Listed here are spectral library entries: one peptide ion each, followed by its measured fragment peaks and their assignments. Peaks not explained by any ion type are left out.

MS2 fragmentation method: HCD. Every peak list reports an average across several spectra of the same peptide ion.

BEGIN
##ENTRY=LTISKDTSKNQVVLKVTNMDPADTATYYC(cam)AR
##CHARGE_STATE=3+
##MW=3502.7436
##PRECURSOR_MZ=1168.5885
peak | Ion m/z | relative abundance | label
1 | 242.185 | 1 | int(LK)
2 | 406.185 | 6 | y3
3 | 415.252 | 3 | b4
4 | 543.346 | 5 | b5
5 | 569.253 | 9 | y4
6 | 644.788 | 1 | y11^2
7 | 658.374 | 10 | b6
8 | 732.312 | 6 | y5
9 | 755.930 | 2 | b14-NH3^2
10 | 759.416 | 2 | b7
11 | 764.437 | 6 | b14^2
12 | 828.485 | 15 | b15^2
13 | 833.355 | 3 | y6
14 | 869.006 | 6 | b16-H2O^2
15 | 869.521 | 2 | b16-NH3^2
16 | 878.020 | 32 | b16^2
17 | 920.026 | 5 | b17-NH3^2
18 | 928.544 | 14 | b17^2
19 | 974.544 | 5 | b9
20 | 977.070 | 2 | b18-NH3^2
21 | 985.573 | 8 | b18^2
22 | 988.948 | 7 | y17^2
23 | 1005.439 | 27 | y8
24 | 1045.486 | 2 | y18^2
25 | 1051.086 | 26 | b19^2
26 | 1059.510 | 3 | y28^3
27 | 1095.008 | 2 | y19^2
28 | 1108.598 | 99 | b20^2
29 | 1120.474 | 2 | y9
30 | 1162.584 | 20 | prec-H2O^3
31 | 1162.913 | 59 | prec-NH3^3
32 | 1192.636 | 6 | b22^2
33 | 1193.155 | 5 | b22^2 isotope
34 | 1250.163 | 22 | b23^2
35 | 1265.608 | 5 | y22^2
36 | 1288.559 | 100 | y11
37 | 1315.723 | 5 | b12
38 | 1336.168 | 2 | b25^2
39 | 1373.169 | 2 | y24^2
40 | 1403.583 | 24 | y12
41 | 1414.790 | 9 | b13
42 | 1423.679 | 7 | y25^2
43 | 1468.236 | 5 | b27^2
44 | 1481.217 | 9 | y26^2
45 | 1527.874 | 6 | b14
46 | 1534.634 | 12 | y13
47 | 1549.787 | 5 | b28^2
48 | 1648.669 | 10 | y14
49 | 1749.732 | 20 | y15
50 | 1750.710 | 15 | y15 isotope
51 | 1848.772 | 10 | y16
END
Conf.: 0.99

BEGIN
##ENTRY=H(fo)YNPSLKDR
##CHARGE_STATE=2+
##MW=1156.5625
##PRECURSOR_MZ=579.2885
peak | Ion m/z | relative abundance | label
1 | 158.092 | 11 | y1-NH3
2 | 167.079 | 12 | int(PS-H2O)
3 | 175.118 | 100 | y1
4 | 185.091 | 14 | int(PS)
5 | 301.127 | 54 | a2
6 | 311.112 | 65 | b2-H2O
7 | 329.122 | 44 | b2
8 | 401.215 | 15 | y3-NH3
9 | 418.241 | 18 | y3
10 | 425.154 | 11 | b3-H2O
11 | 531.321 | 13 | y4
12 | 618.352 | 16 | y5
13 | 698.385 | 19 | y6-NH3
14 | 715.405 | 85 | y6
15 | 829.445 | 42 | y7
END
Conf.: 0.99